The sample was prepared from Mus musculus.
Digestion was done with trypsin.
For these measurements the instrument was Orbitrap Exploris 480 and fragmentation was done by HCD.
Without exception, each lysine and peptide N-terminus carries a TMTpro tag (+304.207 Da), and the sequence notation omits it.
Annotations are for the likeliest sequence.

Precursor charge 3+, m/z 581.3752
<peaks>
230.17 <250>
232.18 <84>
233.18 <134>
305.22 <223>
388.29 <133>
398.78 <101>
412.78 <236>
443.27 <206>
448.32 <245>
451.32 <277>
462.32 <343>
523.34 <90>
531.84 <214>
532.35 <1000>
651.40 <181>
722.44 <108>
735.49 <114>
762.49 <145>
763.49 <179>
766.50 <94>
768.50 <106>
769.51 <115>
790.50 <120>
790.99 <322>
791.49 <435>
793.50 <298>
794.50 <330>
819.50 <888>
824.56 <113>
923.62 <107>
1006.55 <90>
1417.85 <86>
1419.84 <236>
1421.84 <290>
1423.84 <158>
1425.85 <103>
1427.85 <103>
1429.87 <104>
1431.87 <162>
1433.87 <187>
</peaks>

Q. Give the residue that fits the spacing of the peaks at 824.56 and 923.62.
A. The spacing of 99.06 matches valine (V), whose residue mass is 99.07.

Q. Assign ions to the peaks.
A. 451.32 y1, 651.40 y3, 722.44 y4, 819.50 y5, 824.56 b2, 412.78 b2^2, 923.62 b3, 462.32 b3^2, 305.22 cleaved tag

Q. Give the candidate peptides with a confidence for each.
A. SKVPAAEK (very high, 99%)

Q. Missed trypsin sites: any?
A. No cut occurred after K2, so the count is 1.

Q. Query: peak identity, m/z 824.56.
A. The peak at m/z 824.56 is b2: the first 2 residues (SK), charge 1+.

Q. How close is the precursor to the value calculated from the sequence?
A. m/z calculated: 581.3713. Resulting error: +6.8 ppm.

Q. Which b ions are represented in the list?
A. b2 and b3.